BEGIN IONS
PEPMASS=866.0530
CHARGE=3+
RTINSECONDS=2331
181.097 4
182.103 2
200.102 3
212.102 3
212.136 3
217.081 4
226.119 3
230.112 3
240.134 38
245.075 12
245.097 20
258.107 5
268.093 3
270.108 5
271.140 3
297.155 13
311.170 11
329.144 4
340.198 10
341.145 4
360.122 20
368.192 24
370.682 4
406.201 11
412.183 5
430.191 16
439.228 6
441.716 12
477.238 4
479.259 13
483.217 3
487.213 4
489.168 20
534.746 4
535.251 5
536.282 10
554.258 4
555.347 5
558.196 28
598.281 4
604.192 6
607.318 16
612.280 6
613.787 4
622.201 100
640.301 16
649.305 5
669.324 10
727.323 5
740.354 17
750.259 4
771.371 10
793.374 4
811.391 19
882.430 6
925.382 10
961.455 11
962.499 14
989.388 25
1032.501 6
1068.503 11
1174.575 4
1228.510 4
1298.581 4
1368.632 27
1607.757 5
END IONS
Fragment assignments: 622.201 (y5) | 750.259 (y7 +GA) | 989.388 (y10 +PAA) | 1228.510 (y13 +PAA) | 430.191 (b4) | 598.281 (b6 +PA) | 669.324 (b7 +A) | 740.354 (b8 +A) | 370.682 (b8++) | 811.391 (b9 +A) | 406.201 (b9++) | 882.430 (b10 +A) | 441.716 (b10++) | 477.238 (b11++ +A) | 1068.503 (b12 +D) | 534.746 (b12++) | 649.305 (b15++ +ATG) | 1368.632 (b16 +A) | 1607.757 (b19 +PAA) | 245.075 (y2-H2O) | 604.192 (y5-H2O) | 925.382 (y10-CH4SO) | 226.119 (b2-H2O) | 341.145 (b3-H2O) | 412.183 (b4-H2O) | 793.374 (b9-H2O) | 612.280 (b14-NH3++) | 640.301 (b15-H2O++) | 1298.581 (parent++) | 200.102 (int(AAG)) | 212.102 (int(ATG-H2O)) | 230.112 (int(ATG)) | 240.134 (int(APA)) | 245.097 (int(PM(ox))) | 258.107 (int(AAD)) | 271.140 (int(AAGA)) | 297.155 (int(GAPA)) | 311.170 (int(APAA)) | 329.144 (int(AAAD)) | 360.122 (int(PM(ox)D)) | 368.192 (int(PAAGA)) | 479.259 (int(PAAPAA))
Best candidate: KDDAPAAAAAADATGAPAAPAAGAPM(ox)DED, probability 90%
PTMs: oxidation on M26 | Calculated monoisotopic mass: 2595.1395 Da | Matched intensity: 74% | Order taken from the database: K1-A4, P5-A6, A13-G15, P17-A19, P20-A22, G23-A24, P25-D29

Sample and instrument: The sample comes from Phaeocystis antarctica. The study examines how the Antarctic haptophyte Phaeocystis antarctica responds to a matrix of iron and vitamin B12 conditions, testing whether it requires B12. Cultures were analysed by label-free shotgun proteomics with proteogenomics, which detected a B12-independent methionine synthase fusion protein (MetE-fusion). Digestion of the proteins employed trypsin. MS/MS acquired on Q Exactive.